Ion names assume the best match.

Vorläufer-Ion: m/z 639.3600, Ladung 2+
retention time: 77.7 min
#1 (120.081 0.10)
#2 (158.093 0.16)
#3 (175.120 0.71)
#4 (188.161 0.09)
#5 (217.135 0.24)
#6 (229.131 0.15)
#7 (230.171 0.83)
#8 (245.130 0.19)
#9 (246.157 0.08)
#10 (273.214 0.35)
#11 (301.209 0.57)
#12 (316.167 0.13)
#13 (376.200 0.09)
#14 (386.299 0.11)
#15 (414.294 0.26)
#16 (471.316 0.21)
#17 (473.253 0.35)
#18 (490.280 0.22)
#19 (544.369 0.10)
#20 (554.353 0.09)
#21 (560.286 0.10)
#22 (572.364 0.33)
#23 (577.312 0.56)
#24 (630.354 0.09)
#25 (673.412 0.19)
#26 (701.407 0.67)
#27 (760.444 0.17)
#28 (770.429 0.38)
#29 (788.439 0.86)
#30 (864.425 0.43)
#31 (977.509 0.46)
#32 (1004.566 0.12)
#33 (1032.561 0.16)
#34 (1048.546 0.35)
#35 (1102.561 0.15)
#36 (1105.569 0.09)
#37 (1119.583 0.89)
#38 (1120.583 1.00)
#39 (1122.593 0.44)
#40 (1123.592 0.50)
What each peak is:
788.439: b6
230.171: intact tag
175.120: y1
701.407: b5
301.209: b1
577.312: y5
977.509: y9
864.425: y8
770.429: b6-H2O
273.214: a1
473.253: y4-NH3
572.364: b4
414.294: b2
217.135: internal PF-CO
490.280: y4
471.316: b3
245.130: internal PF
673.412: a5
760.444: a6
158.093: y1-NH3
1032.561: b8
229.131: y2-NH3
316.167: internal PFA
1004.566: a8
386.299: a2
544.369: a4
560.286: y5-NH3
120.081: imm. F
376.200: y3-NH3
630.354: parent-H2O++
554.353: b4-H2O
246.157: y2
ID: [TMT6plex]-ALGTESPFAR
Assignment confidence: 99%
Competing matches: n/a
Chemical formula: C54[13C]4H93N14[15N]O17; Calculated mass: 1276.6978 Da; Explained intensity: 73%; Organism: Desulfitobacterium hafniense; Observed mass: 1276.705 Da; Residues whose order the peaks leave open: P7-F8

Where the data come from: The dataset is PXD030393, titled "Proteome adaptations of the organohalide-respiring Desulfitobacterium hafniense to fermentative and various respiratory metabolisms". The sample was sourced from Desulfitobacterium hafniense DCB-2. Experimental condition: strain: DCB-2; material: cells; extract: OFF-Gel peptide fraction; fraction: 05. The sample was digested using trypsin. The instrument in this experiment was Orbitrap Fusion Lumos; ions were fragmented by HCD.